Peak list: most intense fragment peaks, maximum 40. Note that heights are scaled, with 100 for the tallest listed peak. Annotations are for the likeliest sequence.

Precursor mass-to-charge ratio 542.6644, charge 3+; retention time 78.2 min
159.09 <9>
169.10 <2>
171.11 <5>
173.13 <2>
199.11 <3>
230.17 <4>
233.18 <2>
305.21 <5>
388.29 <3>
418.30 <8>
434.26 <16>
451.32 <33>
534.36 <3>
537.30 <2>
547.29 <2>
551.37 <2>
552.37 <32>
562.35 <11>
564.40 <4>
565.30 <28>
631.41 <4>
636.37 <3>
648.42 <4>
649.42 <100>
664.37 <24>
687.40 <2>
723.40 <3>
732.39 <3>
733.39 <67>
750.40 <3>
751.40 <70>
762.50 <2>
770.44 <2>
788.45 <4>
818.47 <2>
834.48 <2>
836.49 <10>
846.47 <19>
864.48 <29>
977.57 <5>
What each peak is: 451.32: y1 +K[+304.2071]; 552.37: y2 +T; 649.42: y3 +P; 762.50: y4 +L; 434.26: b1 +[+304.2071]-E; 565.30: b2 +M; 664.37: b3 +V; 751.40: b4 +S; 864.48: b5 +L; 977.57: b6 +L; 534.36: y2-H2O; 631.41: y3-H2O; 547.29: b2-H2O; 733.39: b4-H2O; 846.47: b5-H2O; 537.30: a2; 636.37: a3; 723.40: a4; 836.49: a5; 171.11: int PT-CO; 199.11: int PT; 305.21: whole tag
Call: [+304.2071]-EMVSLLPTK[+304.2071] (99%)
Molecular formula: C61[13C]14H130N12[15N]4O20S
Precursor error: -0.3 ppm
Bond coverage: 8 of 8
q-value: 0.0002
Residues the ladder does not order: none

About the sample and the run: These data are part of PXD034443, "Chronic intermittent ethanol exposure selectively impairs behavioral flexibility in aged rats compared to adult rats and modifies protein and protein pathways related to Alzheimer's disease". The biological material was derived from Rattus norvegicus. Conditions of this sample: material: hippocampus; time: young adult (8 weeks old at start); tmt mix: ethanol gavage and water gavage rats; fraction: 13. Protein digestion was performed with trypsin. Instrument of acquisition: Q Exactive HF.